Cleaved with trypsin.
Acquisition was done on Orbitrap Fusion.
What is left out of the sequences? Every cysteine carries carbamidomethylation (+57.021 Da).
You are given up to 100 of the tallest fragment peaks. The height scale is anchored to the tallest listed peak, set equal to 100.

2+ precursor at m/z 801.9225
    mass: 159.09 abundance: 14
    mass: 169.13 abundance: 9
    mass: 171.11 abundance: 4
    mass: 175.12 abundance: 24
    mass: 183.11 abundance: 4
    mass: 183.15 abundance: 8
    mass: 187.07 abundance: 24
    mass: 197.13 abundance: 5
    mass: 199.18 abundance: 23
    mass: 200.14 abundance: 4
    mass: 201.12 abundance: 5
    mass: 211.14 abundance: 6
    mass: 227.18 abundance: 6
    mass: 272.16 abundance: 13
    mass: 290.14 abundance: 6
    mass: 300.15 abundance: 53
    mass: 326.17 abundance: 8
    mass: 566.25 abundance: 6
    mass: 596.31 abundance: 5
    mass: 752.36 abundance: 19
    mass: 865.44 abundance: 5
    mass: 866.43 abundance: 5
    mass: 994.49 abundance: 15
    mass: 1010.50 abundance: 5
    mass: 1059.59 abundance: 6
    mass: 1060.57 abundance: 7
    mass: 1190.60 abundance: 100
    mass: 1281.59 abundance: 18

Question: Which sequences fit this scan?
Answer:
1. GEIIPVEISVFEDR	99%

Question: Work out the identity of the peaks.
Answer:
mz,ion
1190.60,y10
300.15,b3
175.12,y1
187.07,b2
199.18,int II-CO
752.36,y6
994.49,y8
272.16,a3
169.13,int PV-CO
326.17,int PVE
183.15,int IP-CO
211.14,int IP
290.14,y2
227.18,int II
566.25,y4
201.12,int IS
197.13,int PV
866.43,y7 13C
865.44,y7
183.11,int IS-H2O

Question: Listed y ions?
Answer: y1, y2, y4, y6, y7, y8 and y10.

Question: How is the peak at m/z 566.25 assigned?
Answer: Assignment for m/z 566.25: y4, i.e. the last 4 residues (FEDR), charge 1+.